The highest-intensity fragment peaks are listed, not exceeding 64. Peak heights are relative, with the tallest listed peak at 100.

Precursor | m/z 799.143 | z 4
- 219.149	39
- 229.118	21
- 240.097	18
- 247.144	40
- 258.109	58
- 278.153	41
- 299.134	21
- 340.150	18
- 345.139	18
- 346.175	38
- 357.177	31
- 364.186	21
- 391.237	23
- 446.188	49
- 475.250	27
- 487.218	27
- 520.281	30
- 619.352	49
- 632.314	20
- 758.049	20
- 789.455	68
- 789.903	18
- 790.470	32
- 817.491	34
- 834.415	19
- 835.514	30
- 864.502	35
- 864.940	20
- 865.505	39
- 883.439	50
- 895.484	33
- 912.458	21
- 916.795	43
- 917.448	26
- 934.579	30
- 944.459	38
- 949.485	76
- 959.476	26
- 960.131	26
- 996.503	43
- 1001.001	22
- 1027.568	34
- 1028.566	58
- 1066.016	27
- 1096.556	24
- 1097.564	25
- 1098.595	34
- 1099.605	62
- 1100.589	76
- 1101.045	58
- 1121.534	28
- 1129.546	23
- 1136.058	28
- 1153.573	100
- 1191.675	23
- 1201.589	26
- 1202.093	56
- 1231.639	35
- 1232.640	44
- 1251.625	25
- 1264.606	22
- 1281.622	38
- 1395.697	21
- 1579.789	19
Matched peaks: {"y2": 278.153, "b3-H2O": 299.134, "internal-SQE": 345.139, "internal-QEV": 357.177, "y3": 391.237, "b4": 446.188, "y8++": 475.250, "y4": 520.281, "y5": 619.352, "y11-H2O++": 632.314, "y20+++": 758.049, "y7": 789.455, "y14++": 789.903, "y24+++": 916.795, "y8": 949.485, "y9": 1096.556, "y9 isotope": 1097.564, "y19++": 1101.045, "y10": 1153.573, "y21++": 1202.093, "y22++": 1251.625, "y11-NH3": 1264.606, "y11": 1281.622}
Peptide candidates:
#1 TSQEVFVMAPHSK[Carboxymethyl]DPSIQGFC[Carbamidomethyl]GIVEIMK (65%)
#2 something else (35%)

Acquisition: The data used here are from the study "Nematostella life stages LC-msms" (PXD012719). Taxonomy: Nematostella vectensis. For digestion, trypsin was used. Tandem mass spectra were obtained on Q Exactive by means of HCD fragmentation.